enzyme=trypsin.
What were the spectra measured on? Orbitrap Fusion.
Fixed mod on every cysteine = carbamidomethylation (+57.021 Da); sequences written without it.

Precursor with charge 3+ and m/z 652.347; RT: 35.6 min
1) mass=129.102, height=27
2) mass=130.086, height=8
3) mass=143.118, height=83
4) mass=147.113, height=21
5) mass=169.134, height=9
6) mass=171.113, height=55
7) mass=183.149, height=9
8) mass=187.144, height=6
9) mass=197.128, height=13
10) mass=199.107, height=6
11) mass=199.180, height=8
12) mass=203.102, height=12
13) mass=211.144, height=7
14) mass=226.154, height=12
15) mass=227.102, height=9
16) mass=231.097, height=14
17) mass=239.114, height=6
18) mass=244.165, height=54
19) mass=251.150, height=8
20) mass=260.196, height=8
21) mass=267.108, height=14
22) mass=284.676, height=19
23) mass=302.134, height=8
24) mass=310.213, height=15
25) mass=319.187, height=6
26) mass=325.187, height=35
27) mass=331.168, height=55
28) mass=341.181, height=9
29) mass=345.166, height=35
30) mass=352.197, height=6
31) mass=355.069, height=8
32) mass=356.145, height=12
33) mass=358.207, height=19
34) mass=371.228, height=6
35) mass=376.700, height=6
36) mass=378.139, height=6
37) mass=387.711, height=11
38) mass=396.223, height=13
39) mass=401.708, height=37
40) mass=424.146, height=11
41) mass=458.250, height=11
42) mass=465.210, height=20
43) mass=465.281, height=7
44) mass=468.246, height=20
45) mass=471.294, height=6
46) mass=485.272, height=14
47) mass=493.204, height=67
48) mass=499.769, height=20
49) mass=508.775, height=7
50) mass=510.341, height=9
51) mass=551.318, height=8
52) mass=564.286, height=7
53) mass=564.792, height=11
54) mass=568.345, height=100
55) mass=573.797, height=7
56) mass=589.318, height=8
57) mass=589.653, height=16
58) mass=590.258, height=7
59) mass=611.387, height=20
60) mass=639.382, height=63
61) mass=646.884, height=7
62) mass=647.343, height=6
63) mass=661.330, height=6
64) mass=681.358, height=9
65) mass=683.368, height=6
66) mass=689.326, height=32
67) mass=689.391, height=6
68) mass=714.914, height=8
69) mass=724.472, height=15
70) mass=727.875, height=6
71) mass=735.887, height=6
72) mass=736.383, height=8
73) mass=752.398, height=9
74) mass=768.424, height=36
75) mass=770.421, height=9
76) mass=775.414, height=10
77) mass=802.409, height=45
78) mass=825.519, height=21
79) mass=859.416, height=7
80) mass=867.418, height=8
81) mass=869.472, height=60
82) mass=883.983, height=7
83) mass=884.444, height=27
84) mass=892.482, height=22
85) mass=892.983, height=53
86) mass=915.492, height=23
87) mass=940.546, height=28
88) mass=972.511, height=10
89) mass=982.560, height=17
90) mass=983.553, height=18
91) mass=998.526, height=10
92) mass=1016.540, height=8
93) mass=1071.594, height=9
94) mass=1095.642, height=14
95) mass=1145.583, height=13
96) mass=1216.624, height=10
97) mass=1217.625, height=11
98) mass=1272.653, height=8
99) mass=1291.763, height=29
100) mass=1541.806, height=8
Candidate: KLENPTSNMDTLTHLLK (90%)
Intensity explained: 16%
Cleavages seen: 12 of 16
Peak identities: 129.102 [y1-H2O], 130.086 [y1-NH3], 147.113 [y1], 187.144 [y3^2], 260.196 [y2], 371.228 [b3], 376.700 [b7-H2O^2], 468.246 [b4-NH3], 485.272 [b4], 510.341 [y4], 611.387 [y5], 683.368 [b6], 724.472 [y6], 735.887 [y13^2], 736.383 [y13^2 isotope], 752.398 [b7-H2O], 825.519 [y7], 867.418 [b8-NH3], 884.444 [b8], 940.546 [y8], 1071.594 [y9], 1272.653 [y11]
Probable second peptide in the scan: VAPEEHPVLLTEAPLNPK (3+), giving 171.113 [b2], 244.165 [y2], 358.207 [y3], 471.294 [y4], 568.345 [y5], 639.382 [y6], 768.424 [y7], 869.472 [y8], 972.511 [b9], 982.560 [y9], 1095.642 [y10], 1291.763 [y12]